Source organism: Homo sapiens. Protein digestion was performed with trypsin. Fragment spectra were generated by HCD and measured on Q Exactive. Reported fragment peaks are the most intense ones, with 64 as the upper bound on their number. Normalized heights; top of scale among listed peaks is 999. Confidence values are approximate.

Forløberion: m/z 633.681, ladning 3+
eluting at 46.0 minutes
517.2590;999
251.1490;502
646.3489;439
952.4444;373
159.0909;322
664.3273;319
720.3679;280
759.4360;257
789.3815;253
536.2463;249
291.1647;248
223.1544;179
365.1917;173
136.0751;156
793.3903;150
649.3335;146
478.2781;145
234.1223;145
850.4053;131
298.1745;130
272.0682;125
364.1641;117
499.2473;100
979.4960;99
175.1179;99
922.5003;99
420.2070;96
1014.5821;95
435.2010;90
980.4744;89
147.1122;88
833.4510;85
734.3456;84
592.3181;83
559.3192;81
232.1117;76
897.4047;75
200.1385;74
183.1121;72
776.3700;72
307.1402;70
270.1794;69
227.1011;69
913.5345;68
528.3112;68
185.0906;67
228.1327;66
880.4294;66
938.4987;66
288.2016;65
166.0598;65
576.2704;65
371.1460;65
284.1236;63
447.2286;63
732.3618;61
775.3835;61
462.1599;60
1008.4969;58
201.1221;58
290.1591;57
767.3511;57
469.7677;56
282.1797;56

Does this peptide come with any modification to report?
Yes: carbamidomethylation on C17.

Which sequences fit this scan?
KGDVKPLAEQIAITAGC[Carbamidomethyl]K, 99%

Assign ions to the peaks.
147.1122	y1
284.1236	b3-NH3
307.1402	y2
364.1641	y3
435.2010	y4
469.7677	b9²⁺
528.3112	b5
536.2463	y5
649.3335	y6
720.3679	y7
759.4360	b15-H2O²⁺
833.4510	y8

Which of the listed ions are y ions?
y1, y2, y3, y4, y5, y6, y7 and y8.

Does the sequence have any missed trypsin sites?
Yes; the enzyme missed 1, after K1.

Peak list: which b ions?
b5 and b9.